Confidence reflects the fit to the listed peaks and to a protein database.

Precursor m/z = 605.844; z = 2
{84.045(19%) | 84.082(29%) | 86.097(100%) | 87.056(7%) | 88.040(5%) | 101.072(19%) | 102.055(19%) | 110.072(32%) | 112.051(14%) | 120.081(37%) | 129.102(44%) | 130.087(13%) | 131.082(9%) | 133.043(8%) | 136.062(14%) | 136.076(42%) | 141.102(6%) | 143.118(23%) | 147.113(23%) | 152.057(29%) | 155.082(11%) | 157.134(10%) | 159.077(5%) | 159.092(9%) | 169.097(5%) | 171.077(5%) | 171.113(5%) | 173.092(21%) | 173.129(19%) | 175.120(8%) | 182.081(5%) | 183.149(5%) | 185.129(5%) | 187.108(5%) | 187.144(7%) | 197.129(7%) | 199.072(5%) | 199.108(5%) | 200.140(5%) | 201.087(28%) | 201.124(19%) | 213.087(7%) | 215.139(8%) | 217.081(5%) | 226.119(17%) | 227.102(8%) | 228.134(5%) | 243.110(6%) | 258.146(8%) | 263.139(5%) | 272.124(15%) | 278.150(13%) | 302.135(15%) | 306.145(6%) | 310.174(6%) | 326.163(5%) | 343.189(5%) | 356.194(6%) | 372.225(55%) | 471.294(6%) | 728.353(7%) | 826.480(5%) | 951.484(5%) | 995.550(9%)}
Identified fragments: 147.113 y1 +K; 372.225 y3 +PQ; 471.294 y4 +V; 826.480 y7 +NQL; 201.087 b2 +AE; 272.124 b3 +A; 129.102 y1-18; 130.087 y1-17; 258.146 y2-17; 173.092 a2; 356.194 internal LNQ; 84.045 Imm-E-18; 84.082 Imm-K-17; 86.097 Imm-L/I; 87.056 Imm-N; 101.072 Imm-Q; 102.055 Imm-E
Putative IDs:
* AEALNQLVPQK (prob. 99%)
Modified residues: none
Molecular formula: C53H91N15O17
Cleavages seen: 6 of 10
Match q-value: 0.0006
Taxon: Mus musculus
Cleavage: one end was not made by the enzyme

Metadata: In terms of species, the sample is from Mus musculus. Islets (~100 per mouse) lysed in RIPA, ethanol-precipitated, reduced/alkylated (TCEP/CAA), trypsin digested; nanoLC on 50 cm C18 column, 180 min gradient, Q Exactive Plus, top-10 data-dependent HCD, triplicate injections. Sample details: strain: NOD; material: pancreatic islets. Enzyme used for proteolysis: trypsin. Fragments with a clear isotope pattern were recalculated as singly charged ions.